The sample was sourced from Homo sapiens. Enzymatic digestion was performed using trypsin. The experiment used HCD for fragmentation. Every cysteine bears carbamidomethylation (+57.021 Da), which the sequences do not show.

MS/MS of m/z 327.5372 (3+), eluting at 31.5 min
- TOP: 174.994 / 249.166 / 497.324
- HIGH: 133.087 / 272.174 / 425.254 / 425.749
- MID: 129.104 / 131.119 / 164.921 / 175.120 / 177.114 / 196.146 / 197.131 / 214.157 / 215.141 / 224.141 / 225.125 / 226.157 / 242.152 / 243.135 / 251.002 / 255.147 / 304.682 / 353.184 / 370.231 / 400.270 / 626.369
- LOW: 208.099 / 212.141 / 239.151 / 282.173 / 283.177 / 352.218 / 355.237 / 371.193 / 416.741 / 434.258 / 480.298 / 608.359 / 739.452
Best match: LQLQ[Deamidated]PKPR - near certain, 99%
Modified residues: deamidation on Q4
Calculated mass: 979.5815 Da
Mass error: +8.5 ppm
Bonds covered: 7 of 7
Source protein: Hydroxysteroid dehydrogenase-like protein 2 (HSDL2, Q6YN16)
Protein positions: 299-306
Protein's organism: Homo sapiens
Neutral mass: 979.590 Da
Labelled peaks: 175.120 y1, 272.174 y2, 400.270 y3, 497.324 y4, 249.166 y4(2+), 626.369 y5, 739.452 y6, 370.231 y6(2+), 434.258 y7(2+), 242.152 b2, 355.237 b3, 255.147 y2-NH3, 480.298 y4-NH3, 425.749 y7-NH3(2+), 224.141 b2-H2O, 225.125 b2-NH3, 214.157 a2, 215.141 internal LQ[Deamidated]-CO, 226.157 internal PK, 243.135 internal LQ[Deamidated], 371.193 internal QLQ[Deamidated]